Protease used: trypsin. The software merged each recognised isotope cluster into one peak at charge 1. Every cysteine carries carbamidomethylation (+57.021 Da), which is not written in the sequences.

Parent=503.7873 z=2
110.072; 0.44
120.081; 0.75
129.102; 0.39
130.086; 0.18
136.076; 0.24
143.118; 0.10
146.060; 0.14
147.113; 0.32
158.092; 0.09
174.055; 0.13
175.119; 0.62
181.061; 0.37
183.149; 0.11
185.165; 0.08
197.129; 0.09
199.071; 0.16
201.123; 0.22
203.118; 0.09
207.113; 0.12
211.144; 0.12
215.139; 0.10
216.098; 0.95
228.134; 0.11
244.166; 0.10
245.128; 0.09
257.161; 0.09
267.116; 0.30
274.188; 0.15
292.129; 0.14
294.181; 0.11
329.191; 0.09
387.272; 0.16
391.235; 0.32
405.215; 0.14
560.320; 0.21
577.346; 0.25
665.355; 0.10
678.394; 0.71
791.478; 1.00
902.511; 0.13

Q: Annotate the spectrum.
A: y6 791.48, b2 216.10, y5 678.39, y1 175.12, y4 577.35, y4-NH3 560.32, y3 387.27, b2-NH3 199.07, y2 274.19, int TW[Trp->Kynurenin] 292.13, int LTW[Trp->Kynurenin] 405.22, y7-NH3 902.51, int LT 215.14, y2-NH3 257.16, y1-NH3 158.09, int LT-H2O 197.13

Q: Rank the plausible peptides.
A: SQLTW[Trp->Kynurenin]IVR
Confidence: high
Also possible: nothing close

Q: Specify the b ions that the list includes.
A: b2.

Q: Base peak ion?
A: Peak m/z 791.478 -> y6: the last 6 residues (LTWIVR), charge 1+.